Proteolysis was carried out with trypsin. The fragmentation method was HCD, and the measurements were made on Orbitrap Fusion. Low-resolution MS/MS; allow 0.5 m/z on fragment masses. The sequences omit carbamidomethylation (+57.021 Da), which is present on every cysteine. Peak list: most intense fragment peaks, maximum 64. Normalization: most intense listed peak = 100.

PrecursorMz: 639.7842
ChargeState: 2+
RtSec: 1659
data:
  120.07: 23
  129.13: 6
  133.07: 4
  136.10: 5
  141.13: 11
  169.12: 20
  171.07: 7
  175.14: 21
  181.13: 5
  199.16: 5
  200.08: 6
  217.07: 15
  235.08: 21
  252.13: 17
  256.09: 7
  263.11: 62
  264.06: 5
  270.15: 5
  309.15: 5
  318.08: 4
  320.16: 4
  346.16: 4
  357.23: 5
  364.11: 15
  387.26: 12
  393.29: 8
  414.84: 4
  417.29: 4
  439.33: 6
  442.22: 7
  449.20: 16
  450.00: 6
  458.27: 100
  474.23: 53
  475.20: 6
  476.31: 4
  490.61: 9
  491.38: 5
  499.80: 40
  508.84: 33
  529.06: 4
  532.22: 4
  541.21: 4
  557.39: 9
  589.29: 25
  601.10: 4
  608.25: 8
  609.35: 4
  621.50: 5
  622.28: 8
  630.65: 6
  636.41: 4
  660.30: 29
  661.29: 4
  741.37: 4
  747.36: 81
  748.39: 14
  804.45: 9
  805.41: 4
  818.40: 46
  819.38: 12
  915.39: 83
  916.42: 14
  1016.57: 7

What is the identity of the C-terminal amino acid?
It is arginine (R).

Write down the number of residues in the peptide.
Its length is 12 residues.

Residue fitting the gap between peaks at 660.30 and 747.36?
Observed difference: 87.06. Matching residue: serine (S). Residue mass: 87.03.

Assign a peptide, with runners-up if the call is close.
FDTPASADSPDR 0.99

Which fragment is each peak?
175.14  y1+
235.08  a2+
263.11  b2+
346.16  b3-H2O+
364.11  b3+
387.26  y3+
449.20  y9-H2O++
458.27  y9++
474.23  y4+
475.20  y4+ isotope
499.80  y10-H2O++
508.84  y10++
532.22  b5+
557.39  y11-H2O++
589.29  y5+
660.30  y6+
661.29  y6+ isotope
747.36  y7+
748.39  y7+ isotope
818.40  y8+
819.38  y8+ isotope
915.39  y9+
916.42  y9+ isotope
1016.57  y10+

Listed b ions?
b2, b3 and b5.

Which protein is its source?
YncE family protein (N4G62_04175, A0ABU5LMQ9, Sphingomonas sanguinis), residues 148 to 159.

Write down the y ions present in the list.
y1, y3, y4, y5, y6, y7, y8, y9 and y10.